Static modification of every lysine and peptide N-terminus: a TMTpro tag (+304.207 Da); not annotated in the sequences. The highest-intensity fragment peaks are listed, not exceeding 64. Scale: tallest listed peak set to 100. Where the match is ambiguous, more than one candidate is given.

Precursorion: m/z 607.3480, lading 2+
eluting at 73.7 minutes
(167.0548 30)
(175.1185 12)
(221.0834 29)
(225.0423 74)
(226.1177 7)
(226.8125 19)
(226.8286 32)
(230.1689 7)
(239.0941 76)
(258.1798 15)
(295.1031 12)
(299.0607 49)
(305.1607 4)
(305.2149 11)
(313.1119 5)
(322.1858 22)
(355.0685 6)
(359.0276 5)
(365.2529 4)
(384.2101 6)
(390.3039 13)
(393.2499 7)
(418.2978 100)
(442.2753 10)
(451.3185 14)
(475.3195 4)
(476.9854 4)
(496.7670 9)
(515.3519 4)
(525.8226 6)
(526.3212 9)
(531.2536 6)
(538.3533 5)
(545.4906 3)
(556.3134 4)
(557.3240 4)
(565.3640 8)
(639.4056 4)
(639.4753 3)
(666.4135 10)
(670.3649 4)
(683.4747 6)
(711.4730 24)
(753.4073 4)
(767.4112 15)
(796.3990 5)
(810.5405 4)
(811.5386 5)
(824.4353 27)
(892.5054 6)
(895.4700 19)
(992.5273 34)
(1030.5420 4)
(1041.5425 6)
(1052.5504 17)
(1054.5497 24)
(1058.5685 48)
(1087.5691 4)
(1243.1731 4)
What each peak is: y1 +R at 175.1185 | y2 +F at 322.1858 | y6 at 796.3990 | b1 +I at 418.2978 | b2 +F at 565.3640 | b3 +T at 666.4135 | b5 +PE at 892.5054 | y2-NH3 at 305.1607 | y4-NH3 at 531.2536 | a1 at 390.3039 | whole tag at 305.2149
Best hit: IFTPEFR, probability 0.95
Modified residues: only the fixed ones; Molecular formula: C52[13C]7H89N11[15N]2O14; Matched intensity: 22%; Observed mass: 1212.681 Da; Order taken from the database: P4-E5

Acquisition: Enzyme: trypsin. Spectra from Orbitrap Fusion Lumos.